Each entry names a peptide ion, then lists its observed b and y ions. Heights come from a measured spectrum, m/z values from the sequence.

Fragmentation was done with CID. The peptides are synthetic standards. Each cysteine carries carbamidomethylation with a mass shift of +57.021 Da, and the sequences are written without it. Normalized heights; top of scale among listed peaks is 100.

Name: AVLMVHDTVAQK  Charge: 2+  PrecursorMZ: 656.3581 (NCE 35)
- x=275.171 y=2 y2
- x=284.197 y=21 b3
- x=326.186 y=1 b6(2+)
- x=331.179 y=1 y6(2+)
- x=346.208 y=9 y3
- x=399.709 y=12 y7(2+)
- x=415.237 y=20 b4
- x=434.223 y=1 b8(2+)
- x=445.277 y=6 y4
- x=449.243 y=10 y8(2+)
- x=483.758 y=2 b9(2+)
- x=514.306 y=30 b5
- x=514.763 y=30 y9(2+)
- x=519.276 y=3 b10(2+)
- x=546.325 y=18 y5
- x=571.305 y=100 y10(2+)
- x=583.305 y=1 b11(2+)
- x=620.840 y=5 y11(2+)
- x=651.365 y=2 b6
- x=661.352 y=5 y6
- x=766.392 y=16 b7
- x=798.410 y=93 y7
- x=867.439 y=7 b8
- x=897.479 y=52 y8
- x=966.508 y=17 b9
- x=1028.519 y=22 y9
- x=1037.545 y=16 b10
- x=1141.603 y=10 y10
- x=1165.603 y=16 b11
- x=1240.672 y=1 y11

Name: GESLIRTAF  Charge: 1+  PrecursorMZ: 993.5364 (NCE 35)
- x=338.171 y=1 y3
- x=387.187 y=2 b4
- x=494.272 y=3 y4
- x=500.271 y=2 b5
- x=607.356 y=3 y5
- x=656.373 y=17 b6
- x=720.440 y=4 y6
- x=757.420 y=6 b7
- x=807.472 y=100 y7
- x=828.457 y=14 b8
- x=936.515 y=1 y8

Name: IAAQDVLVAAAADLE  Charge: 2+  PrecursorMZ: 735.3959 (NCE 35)
- x=256.166 y=1 b3
- x=261.145 y=4 y2
- x=376.171 y=5 y3
- x=384.224 y=2 b4
- x=447.209 y=12 y4
- x=499.251 y=3 b5
- x=518.246 y=58 y5
- x=589.283 y=42 y6
- x=598.320 y=23 b6
- x=660.320 y=100 y7
- x=711.404 y=21 b7
- x=759.388 y=24 y8
- x=810.472 y=89 b8
- x=872.472 y=29 y9
- x=881.509 y=44 b9
- x=952.546 y=87 b10
- x=971.541 y=3 y10
- x=1023.583 y=25 b11
- x=1086.568 y=1 y11
- x=1094.620 y=14 b12
- x=1209.647 y=15 b13
- x=1214.626 y=1 y12
- x=1322.731 y=3 b14
- x=1356.701 y=1 y14

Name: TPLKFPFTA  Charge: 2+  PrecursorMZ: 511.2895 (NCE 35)
- x=191.103 y=18 y2
- x=199.108 y=9 b2
- x=294.181 y=2 b5(2+)
- x=312.192 y=10 b3
- x=338.171 y=2 y3
- x=342.708 y=3 b6(2+)
- x=412.239 y=9 y7(2+)
- x=416.242 y=4 b7(2+)
- x=435.224 y=14 y4
- x=440.287 y=17 b4
- x=460.766 y=79 y8(2+)
- x=466.766 y=100 b8(2+)
- x=582.292 y=19 y5
- x=587.355 y=14 b5
- x=684.408 y=5 b6
- x=710.387 y=18 y6
- x=823.471 y=30 y7
- x=831.476 y=36 b7
- x=920.524 y=1 y8
- x=932.524 y=4 b8

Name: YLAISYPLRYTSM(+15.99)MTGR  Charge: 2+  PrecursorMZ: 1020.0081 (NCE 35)
- x=333.188 y=6 y3
- x=348.192 y=34 b3
- x=461.276 y=8 b4
- x=464.229 y=14 y4
- x=481.707 y=13 y8(2+)
- x=539.308 y=9 b9(2+)
- x=548.308 y=43 b5
- x=559.758 y=17 y9(2+)
- x=611.264 y=12 y5
- x=616.300 y=10 y10(2+)
- x=664.826 y=22 y11(2+)
- x=671.364 y=22 b11(2+)
- x=698.296 y=37 y6
- x=711.371 y=28 b6
- x=714.880 y=48 b12(2+)
- x=746.358 y=20 y12(2+)
- x=788.397 y=15 b13(2+)
- x=789.874 y=21 y13(2+)
- x=799.344 y=36 y7
- x=808.424 y=4 b7
- x=846.416 y=30 y14(2+)
- x=853.918 y=18 b14(2+)
- x=904.442 y=13 b15(2+)
- x=921.508 y=35 b8
- x=932.952 y=15 b16(2+)
- x=938.476 y=14 y16(2+)
- x=962.407 y=100 y8
- x=1077.609 y=57 b9
- x=1118.508 y=4 y9
- x=1231.592 y=3 y10
- x=1240.672 y=32 b10
- x=1328.645 y=12 y11
- x=1341.720 y=34 b11
- x=1428.752 y=57 b12
- x=1491.708 y=3 y12
- x=1578.740 y=6 y13
- x=1706.828 y=12 b14
- x=1807.876 y=12 b15
- x=1864.897 y=25 b16
- x=1875.946 y=4 y16

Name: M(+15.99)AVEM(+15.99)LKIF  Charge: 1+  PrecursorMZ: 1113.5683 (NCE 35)
- x=318.148 y=1 b3
- x=407.265 y=2 y3
- x=447.191 y=1 b4
- x=520.349 y=2 y4
- x=594.226 y=5 b5
- x=667.385 y=6 y5
- x=707.310 y=25 b6
- x=796.427 y=5 y6
- x=835.405 y=20 b7
- x=895.496 y=3 y7
- x=948.489 y=100 b8
- x=966.533 y=4 y8

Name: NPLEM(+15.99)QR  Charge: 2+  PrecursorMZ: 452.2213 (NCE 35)
- x=175.119 y=11 y1
- x=212.103 y=15 b2
- x=290.131 y=1 y4(2+)
- x=303.178 y=13 y2
- x=325.187 y=20 b3
- x=346.673 y=32 y5(2+)
- x=395.200 y=100 y6(2+)
- x=579.255 y=57 y4
- x=601.265 y=5 b5
- x=692.340 y=24 y5
- x=729.324 y=9 b6
- x=789.392 y=4 y6

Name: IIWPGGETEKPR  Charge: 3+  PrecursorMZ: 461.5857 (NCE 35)
- x=136.589 y=1 y2(2+)
- x=175.119 y=1 y1
- x=200.637 y=4 y3(2+)
- x=227.175 y=24 b2
- x=265.158 y=1 y4(2+)
- x=272.172 y=1 y2
- x=315.682 y=1 y5(2+)
- x=380.203 y=1 y6(2+)
- x=400.267 y=1 y3
- x=408.714 y=1 y7(2+)
- x=413.255 y=12 b3
- x=437.225 y=2 y8(2+)
- x=485.751 y=100 y9(2+)
- x=510.307 y=1 b4
- x=529.309 y=1 y4
- x=567.329 y=1 b5
- x=578.791 y=59 y10(2+)
- x=604.819 y=1 b11(2+)
- x=624.350 y=1 b6
- x=630.357 y=1 y5
- x=635.333 y=7 y11(2+)
- x=753.393 y=1 b7
- x=759.400 y=1 y6
- x=816.421 y=1 y7
- x=854.441 y=1 b8
- x=873.442 y=1 y8
- x=970.495 y=1 y9
- x=983.483 y=1 b9
- x=1111.578 y=1 b10

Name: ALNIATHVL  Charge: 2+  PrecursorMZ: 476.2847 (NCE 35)
- x=185.128 y=18 b2
- x=231.170 y=11 y2
- x=235.142 y=1 y4(2+)
- x=299.171 y=31 b3
- x=327.203 y=1 y6(2+)
- x=361.203 y=5 b7(2+)
- x=368.229 y=18 y3
- x=384.224 y=53 y7(2+)
- x=410.737 y=26 b8(2+)
- x=412.255 y=47 b4
- x=440.766 y=5 y8(2+)
- x=469.277 y=36 y4
- x=483.293 y=7 b5
- x=540.314 y=100 y5
- x=584.340 y=10 b6
- x=653.398 y=27 y6
- x=721.399 y=26 b7
- x=767.441 y=66 y7
- x=820.468 y=31 b8
- x=880.525 y=1 y8

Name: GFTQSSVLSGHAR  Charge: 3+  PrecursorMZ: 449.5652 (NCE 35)
- x=175.119 y=4 y1
- x=192.111 y=2 y3(2+)
- x=205.097 y=8 b2
- x=220.622 y=2 y4(2+)
- x=246.156 y=3 y2
- x=264.138 y=10 y5(2+)
- x=306.145 y=6 b3
- x=320.680 y=17 y6(2+)
- x=383.215 y=8 y3
- x=413.730 y=11 y8(2+)
- x=434.203 y=14 b4
- x=440.236 y=76 y4
- x=457.246 y=19 y9(2+)
- x=521.235 y=26 b5
- x=521.275 y=26 y10(2+)
- x=527.268 y=21 y5
- x=551.270 y=4 b11(2+)
- x=571.799 y=100 y11(2+)
- x=586.788 y=1 b12(2+)
- x=608.267 y=2 b6
- x=640.353 y=6 y6
- x=645.333 y=2 y12(2+)
- x=707.336 y=1 b7
- x=739.421 y=1 y7
- x=820.420 y=1 b8
- x=826.453 y=1 y8
- x=907.452 y=1 b9
- x=913.485 y=1 y9
- x=1041.544 y=1 y10

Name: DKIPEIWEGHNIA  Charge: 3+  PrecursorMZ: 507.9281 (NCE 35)
- x=159.095 y=2 imm. W
- x=179.110 y=1 b3(2+)
- x=203.139 y=33 y2
- x=244.129 y=2 b2
- x=256.135 y=1 y5(2+)
- x=292.158 y=1 b5(2+)
- x=317.182 y=1 y3
- x=320.656 y=3 y6(2+)
- x=348.700 y=2 b6(2+)
- x=357.213 y=4 b3
- x=413.696 y=20 y7(2+)
- x=441.740 y=38 b7(2+)
- x=506.261 y=1 b8(2+)
- x=511.262 y=1 y5
- x=534.759 y=1 y9(2+)
- x=534.772 y=1 b9(2+)
- x=583.285 y=12 y10(2+)
- x=583.309 y=12 b5
- x=603.301 y=1 b10(2+)
- x=640.305 y=16 y6
- x=660.323 y=24 b11(2+)
- x=696.393 y=14 b6
- x=703.875 y=1 y12(2+)
- x=716.865 y=100 b12(2+)
- x=826.384 y=5 y7
- x=882.472 y=2 b7
- x=939.468 y=1 y8
- x=1011.515 y=1 b8

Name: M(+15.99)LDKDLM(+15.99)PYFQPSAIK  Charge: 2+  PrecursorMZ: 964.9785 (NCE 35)
- x=261.127 y=1 b2
- x=331.234 y=1 y3
- x=376.154 y=5 b3
- x=418.266 y=2 y4
- x=477.258 y=1 y8(2+)
- x=504.249 y=5 b4
- x=515.319 y=31 y5
- x=525.785 y=1 y9(2+)
- x=570.259 y=1 b9(2+)
- x=599.302 y=4 y10(2+)
- x=619.276 y=14 b5
- x=643.377 y=9 y6
- x=643.793 y=9 b10(2+)
- x=713.358 y=2 y12(2+)
- x=732.360 y=15 b6
- x=756.349 y=2 b12(2+)
- x=777.405 y=20 y13(2+)
- x=790.446 y=11 y7
- x=834.919 y=28 y14(2+)
- x=835.384 y=28 b14(2+)
- x=879.395 y=42 b7
- x=891.926 y=21 b15(2+)
- x=953.509 y=3 y8
- x=976.448 y=2 b8
- x=1050.562 y=100 y9
- x=1139.511 y=4 b9
- x=1197.597 y=22 y10
- x=1286.580 y=13 b10
- x=1310.681 y=18 y11
- x=1414.638 y=22 b11
- x=1425.708 y=15 y12
- x=1511.691 y=1 b12
- x=1553.803 y=3 y13
- x=1598.723 y=2 b13
- x=1668.830 y=5 y14
- x=1669.760 y=16 b14
- x=1781.914 y=1 y15
- x=1782.844 y=5 b15

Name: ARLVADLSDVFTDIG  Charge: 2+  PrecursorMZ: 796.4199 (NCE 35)
- x=228.146 y=1 b2
- x=304.150 y=1 y3
- x=341.230 y=1 b3
- x=370.227 y=1 b7(2+)
- x=405.198 y=3 y4
- x=440.298 y=3 b4
- x=471.256 y=1 b9(2+)
- x=511.335 y=6 b5
- x=520.790 y=2 b10(2+)
- x=552.266 y=13 y5
- x=594.325 y=8 b11(2+)
- x=626.362 y=6 b6
- x=644.848 y=4 b12(2+)
- x=651.335 y=4 y6
- x=702.362 y=100 b13(2+)
- x=739.446 y=13 b7
- x=758.904 y=78 b14(2+)
- x=766.362 y=2 y7
- x=826.478 y=6 b8
- x=853.394 y=3 y8
- x=941.505 y=9 b9
- x=966.478 y=2 y9
- x=1040.573 y=46 b10
- x=1081.505 y=1 y10
- x=1152.542 y=2 y11
- x=1187.642 y=17 b11
- x=1251.610 y=1 y12
- x=1288.690 y=6 b12
- x=1364.694 y=1 y13
- x=1403.717 y=11 b13

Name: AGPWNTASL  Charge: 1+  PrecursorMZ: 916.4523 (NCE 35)
- x=290.171 y=1 y3
- x=391.219 y=1 y4
- x=412.198 y=3 b4
- x=505.262 y=15 y5
- x=526.241 y=20 b5
- x=627.289 y=32 b6
- x=691.341 y=4 y6
- x=698.326 y=83 b7
- x=785.358 y=98 b8
- x=788.394 y=100 y7
- x=845.415 y=5 y8